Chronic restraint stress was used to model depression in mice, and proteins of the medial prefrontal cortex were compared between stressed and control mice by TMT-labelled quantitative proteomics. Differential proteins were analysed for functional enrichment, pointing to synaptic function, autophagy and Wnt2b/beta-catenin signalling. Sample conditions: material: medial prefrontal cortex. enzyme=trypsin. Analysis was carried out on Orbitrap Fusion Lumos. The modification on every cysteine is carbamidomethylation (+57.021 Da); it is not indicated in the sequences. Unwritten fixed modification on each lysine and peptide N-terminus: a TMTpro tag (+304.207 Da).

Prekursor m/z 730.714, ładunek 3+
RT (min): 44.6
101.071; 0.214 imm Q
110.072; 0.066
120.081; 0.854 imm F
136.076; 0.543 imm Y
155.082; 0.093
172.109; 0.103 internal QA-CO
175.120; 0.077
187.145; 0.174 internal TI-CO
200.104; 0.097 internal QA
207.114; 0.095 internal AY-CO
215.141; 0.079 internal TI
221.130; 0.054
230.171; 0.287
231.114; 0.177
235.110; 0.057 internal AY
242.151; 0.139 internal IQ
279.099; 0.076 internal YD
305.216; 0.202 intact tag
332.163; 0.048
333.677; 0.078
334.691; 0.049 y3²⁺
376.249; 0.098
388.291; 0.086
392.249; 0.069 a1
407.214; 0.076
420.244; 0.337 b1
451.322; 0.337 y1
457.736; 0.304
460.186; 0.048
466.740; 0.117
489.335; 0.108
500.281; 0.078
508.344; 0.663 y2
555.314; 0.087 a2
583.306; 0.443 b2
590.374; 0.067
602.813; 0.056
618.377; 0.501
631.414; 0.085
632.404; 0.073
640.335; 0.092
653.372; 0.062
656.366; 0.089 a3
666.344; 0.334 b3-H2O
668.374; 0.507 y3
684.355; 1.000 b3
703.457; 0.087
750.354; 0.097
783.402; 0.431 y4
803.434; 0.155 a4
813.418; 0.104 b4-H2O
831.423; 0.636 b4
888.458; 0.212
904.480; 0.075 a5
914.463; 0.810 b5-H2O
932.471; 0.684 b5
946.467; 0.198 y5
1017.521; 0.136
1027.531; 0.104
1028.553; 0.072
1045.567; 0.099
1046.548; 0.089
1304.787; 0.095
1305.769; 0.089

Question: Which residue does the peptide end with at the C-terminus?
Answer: Lysine, K.

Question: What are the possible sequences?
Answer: DYTFTIQAYDCGK (probable, 90%)

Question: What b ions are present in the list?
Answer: b1, b2, b3, b4 and b5.

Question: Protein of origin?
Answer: Calsyntenin-1 (Clstn1, Q9EPL2), residues 123 to 135.

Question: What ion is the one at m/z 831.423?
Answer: The ion b4 gives the peak at m/z 831.423; it corresponds to the first 4 residues (DYTF), charge 1+.